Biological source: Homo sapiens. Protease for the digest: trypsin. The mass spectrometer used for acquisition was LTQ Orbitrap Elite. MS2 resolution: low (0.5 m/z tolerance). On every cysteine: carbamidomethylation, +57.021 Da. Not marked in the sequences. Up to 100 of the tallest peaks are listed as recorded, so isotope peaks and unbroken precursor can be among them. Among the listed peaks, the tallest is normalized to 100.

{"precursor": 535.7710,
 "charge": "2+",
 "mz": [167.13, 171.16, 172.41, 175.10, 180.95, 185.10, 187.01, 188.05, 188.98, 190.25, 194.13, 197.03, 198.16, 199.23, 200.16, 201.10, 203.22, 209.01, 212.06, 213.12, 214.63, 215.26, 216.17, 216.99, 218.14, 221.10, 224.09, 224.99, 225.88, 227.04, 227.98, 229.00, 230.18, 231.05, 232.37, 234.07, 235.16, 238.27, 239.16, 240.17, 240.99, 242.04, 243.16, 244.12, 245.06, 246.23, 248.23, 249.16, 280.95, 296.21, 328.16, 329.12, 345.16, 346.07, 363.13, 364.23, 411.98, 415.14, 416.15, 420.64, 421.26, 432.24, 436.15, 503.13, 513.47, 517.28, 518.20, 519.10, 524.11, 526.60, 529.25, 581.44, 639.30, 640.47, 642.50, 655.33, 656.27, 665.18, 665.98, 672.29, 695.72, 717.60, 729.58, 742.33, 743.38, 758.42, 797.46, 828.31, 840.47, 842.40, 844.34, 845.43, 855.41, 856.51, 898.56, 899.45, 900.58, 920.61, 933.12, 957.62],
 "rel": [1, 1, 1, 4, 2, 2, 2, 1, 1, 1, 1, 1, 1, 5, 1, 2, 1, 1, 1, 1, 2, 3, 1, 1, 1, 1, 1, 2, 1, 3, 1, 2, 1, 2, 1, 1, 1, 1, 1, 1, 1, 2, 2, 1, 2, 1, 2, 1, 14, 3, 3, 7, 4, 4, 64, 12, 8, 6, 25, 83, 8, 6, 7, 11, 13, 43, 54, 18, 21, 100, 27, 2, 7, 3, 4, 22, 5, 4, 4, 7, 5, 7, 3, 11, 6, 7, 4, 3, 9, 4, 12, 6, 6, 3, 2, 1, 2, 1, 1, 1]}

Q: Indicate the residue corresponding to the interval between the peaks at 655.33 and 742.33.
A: The spacing comes out at 87.00. That corresponds to serine (S), residue mass 87.03.

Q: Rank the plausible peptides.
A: DDPTLLSSGR[Label:13C(6)15N(4)] - secure, 99%

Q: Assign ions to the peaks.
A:
242.04 → y2
329.12 → y3
416.15 → y4
529.25 → y5
840.47 → y8
420.64 → y8 2+
231.05 → b2
328.16 → b3
655.33 → b6
742.33 → b7
363.13 → y7-H2O 2+
524.11 → b5-H2O
526.60 → parent-H2O 2+
656.27 → b6 isotope

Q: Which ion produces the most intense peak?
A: Peak m/z 526.60 -> parent-H2O 2+: the whole peptide after loss of water.

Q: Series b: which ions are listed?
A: b2, b3, b6 and b7.

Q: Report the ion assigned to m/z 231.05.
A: For m/z 231.05, the assignment is b2: the first 2 residues (DD), charge 1+.

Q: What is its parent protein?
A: Protein-L-isoaspartate(D-aspartate) O-methyltransferase (PCMT1, P22061), residues 126 to 135.